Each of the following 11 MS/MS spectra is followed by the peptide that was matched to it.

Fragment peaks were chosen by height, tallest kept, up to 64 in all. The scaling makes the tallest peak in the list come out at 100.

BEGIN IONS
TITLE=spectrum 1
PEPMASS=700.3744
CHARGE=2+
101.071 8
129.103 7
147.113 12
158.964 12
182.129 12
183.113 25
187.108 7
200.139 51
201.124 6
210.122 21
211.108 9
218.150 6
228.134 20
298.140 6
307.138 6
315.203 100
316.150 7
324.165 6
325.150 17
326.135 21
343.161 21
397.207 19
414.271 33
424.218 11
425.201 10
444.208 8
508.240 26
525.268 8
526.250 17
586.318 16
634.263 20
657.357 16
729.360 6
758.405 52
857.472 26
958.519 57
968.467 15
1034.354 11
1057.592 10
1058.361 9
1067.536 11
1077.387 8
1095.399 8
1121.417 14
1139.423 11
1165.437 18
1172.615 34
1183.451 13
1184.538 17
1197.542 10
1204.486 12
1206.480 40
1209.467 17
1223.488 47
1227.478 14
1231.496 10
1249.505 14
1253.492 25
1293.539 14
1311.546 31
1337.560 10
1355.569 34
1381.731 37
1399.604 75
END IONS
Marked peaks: y1 (147.11), y2 (218.15), y3 (315.20), y4 (414.27), y6 (586.32), y7 (657.36), y8 (758.41), y9 (857.47), y10 (958.52), y11 (1057.59), y12 (1172.62), b2 (228.13), b3 (343.16), y1-H2O (129.10), y2-NH3 (201.12), b2-H2O (210.12), b2-NH3 (211.11), b3-H2O (325.15), b3-NH3 (326.14), b4-H2O (424.22), b4-NH3 (425.20), b5-H2O (525.27), b5-NH3 (526.25), b10-H2O (968.47), b11-H2O (1067.54), a1 (101.07), a2 (200.14), int(DVT-H2O) (298.14), int(DVT) (316.15)
Interpretation: QVDVTVTAGDVPAK (very strong)
Intensity explained: 49%

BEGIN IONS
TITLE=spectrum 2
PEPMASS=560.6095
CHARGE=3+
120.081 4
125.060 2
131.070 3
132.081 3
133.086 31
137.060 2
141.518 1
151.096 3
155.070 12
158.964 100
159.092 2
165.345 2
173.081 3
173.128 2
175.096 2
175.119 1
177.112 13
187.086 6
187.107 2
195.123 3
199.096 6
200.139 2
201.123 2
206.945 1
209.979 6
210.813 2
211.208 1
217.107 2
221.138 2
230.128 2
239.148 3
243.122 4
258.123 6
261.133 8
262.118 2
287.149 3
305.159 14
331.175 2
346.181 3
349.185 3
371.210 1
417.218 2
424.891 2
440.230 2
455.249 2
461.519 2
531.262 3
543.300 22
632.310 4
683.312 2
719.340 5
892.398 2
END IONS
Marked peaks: y1 (175.12), y3 (346.18), y4 (417.22), y5 (531.26), y6 (632.31), y7 (719.34), b2 (258.12), b3 (371.21), b4-H2O (440.23), a2 (230.13), imm(F) (120.08), imm(W) (159.09)
Interpretation: AWISLFNESTNAGNR (strong)
Intensity explained: 12%

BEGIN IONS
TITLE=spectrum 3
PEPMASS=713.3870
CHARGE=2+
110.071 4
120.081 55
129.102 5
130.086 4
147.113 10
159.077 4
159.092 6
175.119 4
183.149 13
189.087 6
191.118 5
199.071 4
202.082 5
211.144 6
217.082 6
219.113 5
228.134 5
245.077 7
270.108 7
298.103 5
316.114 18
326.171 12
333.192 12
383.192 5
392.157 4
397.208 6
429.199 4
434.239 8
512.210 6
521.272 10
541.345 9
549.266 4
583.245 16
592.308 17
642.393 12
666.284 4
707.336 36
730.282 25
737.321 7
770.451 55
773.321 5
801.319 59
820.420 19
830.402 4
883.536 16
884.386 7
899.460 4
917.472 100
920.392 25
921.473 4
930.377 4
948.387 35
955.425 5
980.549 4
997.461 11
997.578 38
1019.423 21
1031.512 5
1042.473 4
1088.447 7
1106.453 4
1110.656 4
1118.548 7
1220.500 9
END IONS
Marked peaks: y1 (175.12), y5 (541.35), y6 (642.39), y8 (770.45), y9 (883.54), y10 (997.58), y11 (1110.66), b2 (245.08), b3 (316.11), b4 (429.20), y10-NH3 (980.55), b3-H2O (298.10), a2 (217.08)
Interpretation: EDAINLGATGPVLR (very strong)
Intensity explained: 22%

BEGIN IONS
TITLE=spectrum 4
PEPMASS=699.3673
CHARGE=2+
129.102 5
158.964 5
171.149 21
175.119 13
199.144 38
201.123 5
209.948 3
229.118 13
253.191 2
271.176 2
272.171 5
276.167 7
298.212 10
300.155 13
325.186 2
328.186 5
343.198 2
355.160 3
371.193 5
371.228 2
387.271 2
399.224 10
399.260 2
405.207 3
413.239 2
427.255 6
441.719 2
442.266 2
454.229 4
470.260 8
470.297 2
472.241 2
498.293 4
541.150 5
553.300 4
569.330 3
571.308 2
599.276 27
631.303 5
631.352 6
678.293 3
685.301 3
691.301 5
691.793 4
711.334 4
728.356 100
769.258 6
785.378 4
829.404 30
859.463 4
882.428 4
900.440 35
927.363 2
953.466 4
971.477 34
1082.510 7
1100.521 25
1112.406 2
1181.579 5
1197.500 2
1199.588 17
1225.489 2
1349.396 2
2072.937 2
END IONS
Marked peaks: y1 (175.12), y2 (276.17), y3 (405.21), y5 (631.30), y6 (728.36), y7 (829.40), y8 (900.44), y9 (971.48), y10 (1100.52), y11 (1199.59), b2 (199.14), b3 (298.21), b4 (427.26), b5 (498.29), b6 (569.33), y6-NH3 (711.33), y8-H2O (882.43), y8-H2O²⁺ (441.72), y9-H2O (953.47), y10-H2O (1082.51), y11-H2O (1181.58), a2 (171.15), a4 (399.26), a5 (470.30), int(VE-CO) (201.12), int(VE) (229.12), int(VEA) (300.16), int(VVE) (328.19), int(VEAA) (371.19), int(VVEA) (399.22)
Interpretation: VVVEAATPPEETR (very strong)
Intensity explained: 76%

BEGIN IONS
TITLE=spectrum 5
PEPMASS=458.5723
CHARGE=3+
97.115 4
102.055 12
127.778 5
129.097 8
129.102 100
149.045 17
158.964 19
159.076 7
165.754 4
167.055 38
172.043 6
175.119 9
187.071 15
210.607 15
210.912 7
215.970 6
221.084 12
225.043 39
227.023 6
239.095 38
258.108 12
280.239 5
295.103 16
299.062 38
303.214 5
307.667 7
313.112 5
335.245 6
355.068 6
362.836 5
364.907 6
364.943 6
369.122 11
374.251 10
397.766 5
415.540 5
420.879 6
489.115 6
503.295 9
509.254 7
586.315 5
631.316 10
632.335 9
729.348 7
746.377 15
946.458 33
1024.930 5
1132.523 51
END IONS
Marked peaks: y1 (175.12), y2 (303.21), y3 (374.25), y4 (503.30), y5 (632.34), y6 (746.38), y8 (946.46), y9²⁺ (509.25), y10 (1132.52), y11³⁺ (420.88), y5-H2O²⁺ (307.67), y6-NH3 (729.35), int(DAA) (258.11), imm(E) (102.06)
Interpretation: LKDAAENEEAKR (very strong)
Intensity explained: 28%

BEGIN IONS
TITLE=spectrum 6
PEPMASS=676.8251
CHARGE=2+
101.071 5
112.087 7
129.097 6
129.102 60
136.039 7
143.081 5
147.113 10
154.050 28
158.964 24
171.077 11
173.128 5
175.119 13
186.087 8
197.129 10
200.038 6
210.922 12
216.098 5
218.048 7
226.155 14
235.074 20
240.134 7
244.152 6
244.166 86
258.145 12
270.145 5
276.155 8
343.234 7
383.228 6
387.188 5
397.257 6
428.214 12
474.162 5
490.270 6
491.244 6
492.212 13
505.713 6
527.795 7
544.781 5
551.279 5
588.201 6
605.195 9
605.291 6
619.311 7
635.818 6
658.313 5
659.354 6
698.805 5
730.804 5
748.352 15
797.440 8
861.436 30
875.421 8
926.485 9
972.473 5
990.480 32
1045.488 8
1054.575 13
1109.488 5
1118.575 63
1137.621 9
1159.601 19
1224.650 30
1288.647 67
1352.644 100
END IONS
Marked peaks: y1 (147.11), y2 (244.17), y3 (343.23), y4 (490.27), y5 (619.31), y6 (748.35), y7 (861.44), y8 (990.48), y9 (1118.58), b2 (235.07), b4 (492.21), b5 (605.29), b8²⁺ (505.71), b9 (1109.49), y1-H2O (129.10), y2-H2O (226.16), y7-CH4SO (797.44), y8-CH4SO (926.49), y8-H2O (972.47), y9-CH4SO (1054.58), y9-NH3²⁺ (551.28), b2-CH4SO (171.08), b4-CH4SO (428.21), b9-CH4SO (1045.49), p (1352.64)
Interpretation: SM(+15.99)KELEEM(+15.99)VPK (very strong)
Intensity explained: 58%

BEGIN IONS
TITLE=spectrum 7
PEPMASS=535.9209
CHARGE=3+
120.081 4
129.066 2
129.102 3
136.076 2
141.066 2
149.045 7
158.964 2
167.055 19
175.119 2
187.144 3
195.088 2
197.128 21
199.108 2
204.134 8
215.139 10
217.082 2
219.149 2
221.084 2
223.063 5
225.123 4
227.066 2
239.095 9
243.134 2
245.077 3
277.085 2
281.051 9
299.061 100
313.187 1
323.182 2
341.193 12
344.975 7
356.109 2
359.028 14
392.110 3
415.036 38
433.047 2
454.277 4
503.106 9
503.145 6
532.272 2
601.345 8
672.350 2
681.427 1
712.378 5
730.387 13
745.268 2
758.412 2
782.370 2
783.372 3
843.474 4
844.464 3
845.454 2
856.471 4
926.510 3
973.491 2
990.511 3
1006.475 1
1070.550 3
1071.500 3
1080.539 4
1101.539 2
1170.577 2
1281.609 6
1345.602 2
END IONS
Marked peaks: y2 (204.13), y3 (341.19), y4 (454.28), y5 (601.35), y6 (730.39), y7 (843.47), y8 (990.51), b2 (243.13), y1-H2O (129.10), y3-H2O (323.18), y6-H2O (712.38), y8-CH4SO (926.51), y9-H2O (1101.54), y10-CH4SO (1170.58), y11-H2O (1345.60), b2-H2O (225.12), b6-H2O (745.27), a2 (215.14), int(DEM(+15.99)) (392.11), imm(F) (120.08)
Interpretation: ELEDEM(+15.99)IEFIHGK (very strong)
Intensity explained: 23%

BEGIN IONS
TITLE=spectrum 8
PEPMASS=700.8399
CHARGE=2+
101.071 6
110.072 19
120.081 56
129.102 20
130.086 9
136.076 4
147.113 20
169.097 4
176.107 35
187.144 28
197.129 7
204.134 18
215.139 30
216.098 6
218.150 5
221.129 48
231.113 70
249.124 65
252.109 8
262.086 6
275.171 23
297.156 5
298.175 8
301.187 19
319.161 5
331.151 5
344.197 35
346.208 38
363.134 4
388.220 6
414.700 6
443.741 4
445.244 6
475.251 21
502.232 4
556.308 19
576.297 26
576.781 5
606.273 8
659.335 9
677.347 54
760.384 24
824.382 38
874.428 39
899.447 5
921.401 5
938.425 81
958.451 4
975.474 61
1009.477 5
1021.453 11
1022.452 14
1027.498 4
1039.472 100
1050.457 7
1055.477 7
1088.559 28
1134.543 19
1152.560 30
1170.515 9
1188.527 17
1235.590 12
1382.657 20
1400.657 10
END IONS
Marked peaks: y1 (147.11), y2 (218.15), y3 (275.17), y4 (346.21), y5 (475.25), y6 (576.30), y7 (677.35), y8 (824.38), y9 (938.43), y10 (1039.47), y11 (1152.56), y11²⁺ (576.78), b2 (249.12), b9 (1055.48), y1-H2O (129.10), y1-NH3 (130.09), y7-H2O (659.34), y8-CH4SO (760.38), y9-CH4SO (874.43), y9-NH3 (921.40), y10-CH4SO (975.47), y10-H2O (1021.45), y10-NH3 (1022.45), y11-CH4SO (1088.56), y11-H2O (1134.54), y12-H2O (1235.59), b2-H2O (231.11), b3-H2O (344.20), b4-H2O (445.24), a2 (221.13), int(TL-CO) (187.14), int(TL-H2O) (197.13), int(TL) (215.14), int(TN) (216.10), int(NM(+15.99)) (262.09), int(TNM(+15.99)) (363.13), imm(F) (120.08)
Interpretation: FTLTNM(+15.99)TTEAGAK (very strong)
Intensity explained: 80%

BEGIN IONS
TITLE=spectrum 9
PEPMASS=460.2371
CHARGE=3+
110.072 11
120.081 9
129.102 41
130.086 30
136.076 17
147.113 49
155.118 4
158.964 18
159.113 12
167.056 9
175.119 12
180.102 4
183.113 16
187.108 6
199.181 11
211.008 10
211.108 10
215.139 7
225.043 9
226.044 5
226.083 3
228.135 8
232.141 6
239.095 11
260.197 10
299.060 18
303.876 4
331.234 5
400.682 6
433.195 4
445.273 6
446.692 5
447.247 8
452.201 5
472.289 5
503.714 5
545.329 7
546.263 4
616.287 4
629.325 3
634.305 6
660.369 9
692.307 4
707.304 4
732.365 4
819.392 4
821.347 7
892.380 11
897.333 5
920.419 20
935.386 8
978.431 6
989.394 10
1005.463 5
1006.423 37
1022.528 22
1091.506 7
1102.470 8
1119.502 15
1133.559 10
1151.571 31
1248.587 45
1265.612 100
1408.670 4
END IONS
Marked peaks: y1 (147.11), y2 (260.20), y3 (331.23), y4 (445.27), y7²⁺ (447.25), y8 (1022.53), y9 (1151.57), y10 (1265.61), b2 (228.14), b9 (1119.50), y1-H2O (129.10), y1-NH3 (130.09), y9-H2O (1133.56), y10-NH3 (1248.59), b2-NH3 (211.11), a9 (1091.51), imm(Y) (136.08)
Interpretation: LNEERYENAIK (very strong)
Intensity explained: 52%

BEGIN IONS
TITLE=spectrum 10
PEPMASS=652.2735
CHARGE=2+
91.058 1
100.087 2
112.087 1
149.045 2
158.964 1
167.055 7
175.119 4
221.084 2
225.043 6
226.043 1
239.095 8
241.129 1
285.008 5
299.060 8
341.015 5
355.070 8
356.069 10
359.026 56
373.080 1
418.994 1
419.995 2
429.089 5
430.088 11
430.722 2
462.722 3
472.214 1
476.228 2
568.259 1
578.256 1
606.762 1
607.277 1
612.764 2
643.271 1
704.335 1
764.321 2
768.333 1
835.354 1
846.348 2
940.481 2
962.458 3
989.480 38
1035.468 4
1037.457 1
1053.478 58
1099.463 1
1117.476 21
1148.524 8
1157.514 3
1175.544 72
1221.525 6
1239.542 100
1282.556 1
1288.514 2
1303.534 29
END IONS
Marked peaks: y1 (175.12), y8 (1117.48), b4 (472.21), b6 (764.32), b7 (835.35), y4-CH4SO (476.23), y6-CH4SO (768.33), y8-CH4SO (1053.48), y8-H2O (1099.46), p-H2O²⁺ (643.27), p (1303.53), imm(R-NH3) (112.09)
Interpretation: ADERYEAM(+15.99)M(+15.99)R (strong)
Intensity explained: 24%

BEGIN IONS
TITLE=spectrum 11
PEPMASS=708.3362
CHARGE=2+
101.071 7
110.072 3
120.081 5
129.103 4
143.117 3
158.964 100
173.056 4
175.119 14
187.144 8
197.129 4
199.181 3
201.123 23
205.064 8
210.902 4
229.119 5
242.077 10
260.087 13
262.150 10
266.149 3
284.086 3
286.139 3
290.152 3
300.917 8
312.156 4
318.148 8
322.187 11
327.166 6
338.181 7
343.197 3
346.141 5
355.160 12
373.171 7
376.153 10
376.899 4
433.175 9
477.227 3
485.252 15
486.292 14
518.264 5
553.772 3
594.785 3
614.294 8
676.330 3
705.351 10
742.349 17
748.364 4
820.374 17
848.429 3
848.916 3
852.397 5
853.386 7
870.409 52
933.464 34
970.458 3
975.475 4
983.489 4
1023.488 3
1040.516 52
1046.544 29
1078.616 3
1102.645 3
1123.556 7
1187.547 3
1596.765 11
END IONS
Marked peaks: y1 (175.12), y2 (338.18), y3 (485.25), y4 (614.29), y5 (742.35), y6 (870.41), y7 (983.49), y8 (1040.52), y9 (1187.55), b2 (229.12), b3 (376.15), b4 (433.18), y6-H2O (852.40), y6-NH3 (853.39), y8-NH3 (1023.49), y9-CH4SO (1123.56), b3-CH4SO (312.16), a2 (201.12), p-CH4SO²⁺ (676.33), int(LM(+15.99)G) (318.15), imm(Q) (101.07), imm(F) (120.08)
Interpretation: DLM(+15.99)GIQQEFYR (very strong)
Intensity explained: 41%

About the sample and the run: Species of origin: Candidatus Nitrosocaldus cavascurensis. The study investigates the subunit composition of the archaeal ammonia monooxygenase (AMO) complex using blue-native PAGE complexome profiling of membrane protein complexes. This dataset covers the thermophilic ammonia-oxidizing archaeon Nitrosocaldus cavascurensis, grown as a bioreactor batch culture; selected gel bands from one membrane preparation were analysed by mass spectrometry. The proteins underwent trypsin digestion. Analysis was carried out on Q Exactive HF. Note that fragments of known charge are reported as if singly charged.